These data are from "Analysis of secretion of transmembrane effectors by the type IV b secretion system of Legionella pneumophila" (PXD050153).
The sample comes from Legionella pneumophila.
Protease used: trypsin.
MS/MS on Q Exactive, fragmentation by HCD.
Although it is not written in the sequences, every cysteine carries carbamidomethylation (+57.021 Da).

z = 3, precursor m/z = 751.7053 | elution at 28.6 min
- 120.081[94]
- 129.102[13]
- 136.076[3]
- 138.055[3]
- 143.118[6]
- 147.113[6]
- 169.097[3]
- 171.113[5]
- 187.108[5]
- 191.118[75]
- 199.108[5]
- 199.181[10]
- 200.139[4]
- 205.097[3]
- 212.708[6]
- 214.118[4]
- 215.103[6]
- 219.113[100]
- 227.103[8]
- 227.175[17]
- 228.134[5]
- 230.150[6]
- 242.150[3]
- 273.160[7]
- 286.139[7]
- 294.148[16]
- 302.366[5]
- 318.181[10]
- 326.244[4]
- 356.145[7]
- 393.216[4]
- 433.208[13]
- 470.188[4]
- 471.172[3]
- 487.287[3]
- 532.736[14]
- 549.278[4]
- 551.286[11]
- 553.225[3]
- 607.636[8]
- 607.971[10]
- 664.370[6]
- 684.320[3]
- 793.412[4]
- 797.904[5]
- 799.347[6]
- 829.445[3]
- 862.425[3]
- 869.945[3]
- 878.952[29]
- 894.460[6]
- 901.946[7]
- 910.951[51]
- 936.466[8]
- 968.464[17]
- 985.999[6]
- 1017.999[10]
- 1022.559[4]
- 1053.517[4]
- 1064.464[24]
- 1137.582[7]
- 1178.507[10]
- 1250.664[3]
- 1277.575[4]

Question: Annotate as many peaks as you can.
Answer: y1 (147.113), y2 (294.148), y3 (393.216), y5 (551.286), y6 (664.370), y7 (793.412), y8 (894.460), y9 (1022.559), y10 (1137.582), y11 (1250.664), y14++ (797.904), y15++ (862.425), y16++ (910.951), y17++ (968.464), y18++ (1017.999), y19++ (1053.517), b2 (219.113), b3 (318.181), b4 (433.208), y1-H2O (129.102), y2-CH4SO (230.150), y5-CH4SO (487.287), y16-CH4SO++ (878.952), y16-H2O++ (901.946), y17-CH4SO++ (936.466), y18-CH4SO++ (985.999), a2 (191.118), internal-AV-CO (143.118), internal-AV (171.113), internal-VD-CO (187.108), internal-PE-CO (199.108), internal-VD (215.103), internal-PE (227.103), internal-AVD (286.139), internal-PEE (356.145), internal-PEEN (470.188), internal-DPEE (471.172), internal-PEENTI (684.320), immonium F (120.081)

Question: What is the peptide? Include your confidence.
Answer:
- FAVDPEENTIDKTELGTVM[Oxidation]K (prob. 0.99)

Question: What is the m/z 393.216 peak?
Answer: At m/z 393.216 the ion is y3, which denotes the last 3 residues (VMK), charge 1+.

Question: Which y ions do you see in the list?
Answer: y1, y2, y3, y5, y6, y7, y8, y9, y10, y11, y14, y15, y16, y17, y18 and y19.

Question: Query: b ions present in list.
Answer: b2, b3 and b4.

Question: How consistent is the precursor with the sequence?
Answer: The mass error is +2.6 ppm, as the calculated m/z is 751.7034.